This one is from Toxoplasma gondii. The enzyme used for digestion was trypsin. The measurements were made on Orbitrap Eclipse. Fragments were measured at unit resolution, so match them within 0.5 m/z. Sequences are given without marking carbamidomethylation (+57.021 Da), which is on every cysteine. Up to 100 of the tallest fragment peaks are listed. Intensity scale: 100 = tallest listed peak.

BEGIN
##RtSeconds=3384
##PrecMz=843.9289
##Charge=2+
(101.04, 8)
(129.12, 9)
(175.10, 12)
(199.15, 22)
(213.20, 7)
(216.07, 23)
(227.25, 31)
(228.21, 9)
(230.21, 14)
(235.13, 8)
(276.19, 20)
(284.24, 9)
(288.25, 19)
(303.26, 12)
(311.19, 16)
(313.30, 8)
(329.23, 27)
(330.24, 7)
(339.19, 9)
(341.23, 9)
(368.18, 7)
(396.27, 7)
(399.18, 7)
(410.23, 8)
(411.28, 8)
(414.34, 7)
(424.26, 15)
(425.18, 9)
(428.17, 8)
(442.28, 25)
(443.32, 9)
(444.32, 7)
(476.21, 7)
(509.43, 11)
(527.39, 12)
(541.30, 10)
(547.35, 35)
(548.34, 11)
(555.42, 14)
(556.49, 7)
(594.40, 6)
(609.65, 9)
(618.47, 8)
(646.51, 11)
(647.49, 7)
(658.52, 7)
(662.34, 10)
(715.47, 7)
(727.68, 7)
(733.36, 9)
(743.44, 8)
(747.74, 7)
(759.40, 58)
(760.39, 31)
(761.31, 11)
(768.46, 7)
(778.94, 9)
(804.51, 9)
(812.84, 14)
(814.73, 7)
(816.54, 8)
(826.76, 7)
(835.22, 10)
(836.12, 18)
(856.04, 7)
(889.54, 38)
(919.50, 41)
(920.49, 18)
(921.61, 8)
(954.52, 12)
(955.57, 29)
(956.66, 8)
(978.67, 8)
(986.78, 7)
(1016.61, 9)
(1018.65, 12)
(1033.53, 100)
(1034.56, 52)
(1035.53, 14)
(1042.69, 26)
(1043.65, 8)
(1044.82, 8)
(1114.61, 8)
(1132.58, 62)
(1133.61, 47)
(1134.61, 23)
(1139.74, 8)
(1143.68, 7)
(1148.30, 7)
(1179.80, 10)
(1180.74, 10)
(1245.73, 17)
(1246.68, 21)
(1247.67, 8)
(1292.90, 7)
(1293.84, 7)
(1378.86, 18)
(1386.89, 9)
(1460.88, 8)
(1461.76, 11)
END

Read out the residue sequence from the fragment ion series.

The precursor has m/z 843.9289 and charge 2+, which gives a neutral mass of 1685.843 Da.

y series, reading in from the C-terminus, initial value water plus a proton (19.018):
y1 175.10: +156.08 = R
y2 276.19: +101.09 = T
y4 476.21: +200.02 = a gap that fits A + E, or L/I + S, or T + V (order open)
y5 547.35: +71.14 = A
y6 662.34: +114.99 = D
y7 759.40: +97.06 = P
y8 919.50: +160.10 = C(+57.02)
y9 1033.53: +114.03 = N
y10 1132.58: +99.05 = V
y11 1245.73: +113.15 = L/I
y13 1460.88: +215.15 = a gap that fits K/Q + S, or N + T (order open)
Mass difference, last y ion to MH+: 225.97 = a gap that fits E + P, or L/I + L/I (order open)

Reading from the N-terminal end, the b series starts at a proton (1.007):
b2 227.25: +226.24 = a gap that fits E + P, or L/I + L/I (order open)
b4 442.28: +215.03 = a gap that fits K/Q + S, or N + T (order open)
b5 555.42: +113.14 = L/I
b7 768.46: +213.04 = a gap that fits G + R, or N + V (order open)

These singly charged ions give only part of the sequence: [226.24 Da][215.03 Da]LVNCPDA[200.02 Da]TR. Read L as L or I.

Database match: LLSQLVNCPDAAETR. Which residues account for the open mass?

LL weighs 226.168, for the gap of 226.24.
SQ weighs 215.091, for the gap of 215.03.
AE weighs 200.080, for the gap of 200.02.
The peptide's calculated mass is 1685.841 Da.

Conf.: 99%
Marked peaks: 175.10: y1 | 276.19: y2 | 476.21: y4 | 547.35: y5 | 662.34: y6 | 759.40: y7 | 919.50: y8 | 1033.53: y9 | 1132.58: y10 | 1245.73: y11 | 1460.88: y13 | 227.25: b2 | 442.28: b4 | 555.42: b5 | 768.46: b7 | 1114.61: y10-H2O | 424.26: b4-H2O | 199.15: a2 | 414.34: a4 | 527.39: a5 | 835.22: p-H2O++ | 443.32: b4 isotope | 548.34: y5 isotope | 760.39: y7 isotope | 920.49: y8 isotope | 1034.56: y9 isotope | 1133.61: y10 isotope